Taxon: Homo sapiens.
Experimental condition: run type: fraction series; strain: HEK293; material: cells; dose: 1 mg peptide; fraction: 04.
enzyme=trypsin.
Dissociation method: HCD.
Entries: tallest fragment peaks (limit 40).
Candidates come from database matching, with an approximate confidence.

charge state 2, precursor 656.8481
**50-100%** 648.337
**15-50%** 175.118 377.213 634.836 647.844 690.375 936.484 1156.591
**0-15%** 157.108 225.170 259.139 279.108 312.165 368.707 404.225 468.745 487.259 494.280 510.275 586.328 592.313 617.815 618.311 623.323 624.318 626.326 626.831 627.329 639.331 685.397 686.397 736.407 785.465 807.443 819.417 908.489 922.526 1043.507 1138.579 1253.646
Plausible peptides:
1. RLSHELAETTR (0.99)
Chemical formula: C54H93N19O19 | Calculated monoisotopic mass: 1311.6895 Da | Precursor error: -6.0 ppm | Intensity explained: 68% | Protein match: Protein bicaudal D homolog 2 (BICD2, Q8TD16) | Residues: 28-38 | Observed mass: 1311.682 Da | Order not shown by the fragments: S3-H4
Annotated peaks:
* 175.118 = y1
* 377.213 = y3
* 690.375 = y6
* 819.417 = y7
* 1043.507 = y9
* 1156.591 = y10
* 494.280 = b4
* 623.323 = b5
* 312.165 = b5++
* 736.407 = b6
* 368.707 = b6++
* 807.443 = b7
* 404.225 = b7++
* 936.484 = b8
* 468.745 = b8++
* 1138.579 = b10
* 157.108 = y1-H2O
* 259.139 = y2-NH3
* 908.489 = a8
* 647.844 = precursor-H2O++
* 648.337 = precursor-NH3++